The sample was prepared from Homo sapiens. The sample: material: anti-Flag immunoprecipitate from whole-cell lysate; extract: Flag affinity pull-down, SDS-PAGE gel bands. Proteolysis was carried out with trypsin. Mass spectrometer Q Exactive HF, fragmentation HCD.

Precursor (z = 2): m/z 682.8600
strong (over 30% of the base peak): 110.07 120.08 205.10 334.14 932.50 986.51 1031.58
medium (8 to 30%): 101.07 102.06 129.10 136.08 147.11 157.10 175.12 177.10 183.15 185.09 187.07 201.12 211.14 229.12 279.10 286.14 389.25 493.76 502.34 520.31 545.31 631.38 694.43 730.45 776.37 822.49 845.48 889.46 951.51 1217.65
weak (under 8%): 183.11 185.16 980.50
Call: FGEVSDVEIITR (99%)
Modified residues: none
Molecular formula: C60H97N15O21
Calculated mass: 1363.6983 Da
Explained intensity: 55%
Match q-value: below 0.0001
Protein's organism: Homo sapiens
Neutral mass: 1363.705 Da
Matched peaks: 175.12 [y1], 389.25 [y3], 502.34 [y4], 631.38 [y5], 730.45 [y6], 845.48 [y7], 932.50 [y8], 1031.58 [y9], 1217.65 [y11], 205.10 [b2], 334.14 [b3], 177.10 [a2], 187.07 [internal-GE], 201.12 [internal-EV-CO], 229.12 [internal-EV], 286.14 [internal-GEV], 102.06 [imm. E], 120.08 [imm. F]